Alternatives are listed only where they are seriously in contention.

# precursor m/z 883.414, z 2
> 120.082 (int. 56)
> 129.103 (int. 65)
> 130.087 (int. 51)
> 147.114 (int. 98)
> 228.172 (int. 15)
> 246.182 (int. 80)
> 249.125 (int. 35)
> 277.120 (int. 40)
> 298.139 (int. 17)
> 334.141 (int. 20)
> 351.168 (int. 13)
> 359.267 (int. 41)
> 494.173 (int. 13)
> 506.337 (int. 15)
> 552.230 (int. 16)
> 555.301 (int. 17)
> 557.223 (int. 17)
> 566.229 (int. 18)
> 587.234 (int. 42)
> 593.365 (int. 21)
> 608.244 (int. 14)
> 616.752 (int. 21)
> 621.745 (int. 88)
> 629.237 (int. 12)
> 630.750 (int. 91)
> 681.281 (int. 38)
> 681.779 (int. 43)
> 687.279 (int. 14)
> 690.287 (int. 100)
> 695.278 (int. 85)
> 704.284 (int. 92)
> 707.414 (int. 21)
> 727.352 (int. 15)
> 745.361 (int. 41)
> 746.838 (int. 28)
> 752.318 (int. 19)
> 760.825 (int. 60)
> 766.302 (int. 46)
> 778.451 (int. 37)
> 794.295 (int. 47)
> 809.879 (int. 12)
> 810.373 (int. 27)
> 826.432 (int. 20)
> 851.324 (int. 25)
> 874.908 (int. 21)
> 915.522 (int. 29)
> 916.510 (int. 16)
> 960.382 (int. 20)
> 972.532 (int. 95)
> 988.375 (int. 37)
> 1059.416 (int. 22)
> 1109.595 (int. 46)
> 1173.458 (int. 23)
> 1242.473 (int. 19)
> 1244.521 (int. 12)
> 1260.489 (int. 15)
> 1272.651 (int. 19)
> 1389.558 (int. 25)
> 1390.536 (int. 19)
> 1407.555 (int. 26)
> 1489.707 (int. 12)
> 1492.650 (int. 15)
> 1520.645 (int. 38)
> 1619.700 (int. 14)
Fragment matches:
147.11  y1+ +K
246.18  y2+ +V
359.27  y3+ +L
506.34  y4+ +F
593.37  y5+ +S
707.41  y6+ +N
778.45  y7+ +A
972.53  y9+ +GH
1109.60  y10+ +H
555.30  y10++
1272.65  y11+ +Y
1489.71  y13+ +GC[+57.0215]
745.36  y13++
809.88  y14++ +E
277.12  b2+ +FE
334.14  b3+ +G
494.17  b4+ +C[+57.0215]
794.30  b6+ +YH
851.32  b7+ +G
988.38  b8+ +H
1059.42  b9+ +A
1173.46  b10+ +N
587.23  b10++
1260.49  b11+ +S
630.75  b11++
1407.56  b12+ +F
704.28  b12++
1520.65  b13+ +L
760.83  b13++
1619.70  b14+ +V
129.10  y1-H2O+
130.09  y1-NH3+
228.17  y2-H2O+
1242.47  b11-H2O+
621.75  b11-H2O++
1389.56  b12-H2O+
1390.54  b12-NH3+
695.28  b12-H2O++
752.32  b13-NH3++
249.13  a2+
766.30  a6+
960.38  a8+
1492.65  a13+
874.91  parent-NH3++
120.08  imm F
Proposed peptides:
  FEGC[+57.0215]YHGHANSFLVK | near certain
Formula: C80H112N22O22S
Cleavages seen: 14 of 14

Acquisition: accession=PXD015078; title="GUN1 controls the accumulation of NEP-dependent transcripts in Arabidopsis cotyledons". The sample originates from Arabidopsis thaliana. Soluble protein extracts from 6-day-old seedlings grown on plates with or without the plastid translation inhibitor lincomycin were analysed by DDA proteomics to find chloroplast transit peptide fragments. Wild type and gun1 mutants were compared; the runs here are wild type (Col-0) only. Experimental condition: strain: Col-0; genotype: wild type; material: seedlings (cotyledons); treatment: none (no lincomycin); time: 6 days after sowing; extract: soluble protein fraction. The protein sample was treated with trypsin for digestion. Analysis was carried out on Q Exactive.